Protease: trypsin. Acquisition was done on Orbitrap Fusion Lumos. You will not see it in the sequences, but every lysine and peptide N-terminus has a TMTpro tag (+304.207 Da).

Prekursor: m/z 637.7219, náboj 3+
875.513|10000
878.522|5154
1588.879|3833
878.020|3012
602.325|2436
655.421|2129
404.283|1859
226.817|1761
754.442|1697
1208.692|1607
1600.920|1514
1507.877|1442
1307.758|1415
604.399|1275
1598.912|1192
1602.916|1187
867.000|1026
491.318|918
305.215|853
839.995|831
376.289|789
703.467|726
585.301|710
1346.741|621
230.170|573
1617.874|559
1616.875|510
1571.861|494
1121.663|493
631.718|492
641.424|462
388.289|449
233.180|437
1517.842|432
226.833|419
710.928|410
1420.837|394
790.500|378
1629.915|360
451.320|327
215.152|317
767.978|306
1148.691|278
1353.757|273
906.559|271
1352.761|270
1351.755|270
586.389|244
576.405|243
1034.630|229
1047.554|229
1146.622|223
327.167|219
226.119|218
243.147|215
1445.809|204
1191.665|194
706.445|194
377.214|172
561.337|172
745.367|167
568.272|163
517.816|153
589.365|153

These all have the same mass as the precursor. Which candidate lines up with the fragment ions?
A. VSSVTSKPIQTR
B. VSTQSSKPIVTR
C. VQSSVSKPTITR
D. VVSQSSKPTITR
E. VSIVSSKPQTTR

Selected: E, VSIVSSKPQTTR.

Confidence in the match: very high, 99%
Fragment assignments: y5 602.325; b7++ 655.421; b1 404.283; y11++ 754.442; y8 1208.692; y11 1507.877; y9 1307.758; b3 604.399; b2 491.318; intact tag 305.215; a1 376.289; b4 703.467; y5-NH3 585.301; y7 1121.663; precursor-H2O+++ 631.718; y10++ 710.928; y10 1420.837; b5 790.500; b9++ 767.978; b3-H2O 586.389; a3 576.405; y6 1034.630; internal PQT 327.167; y8-NH3 1191.665; internal VSSK 706.445; y3 377.214; y7++ 561.337; y6++ 517.816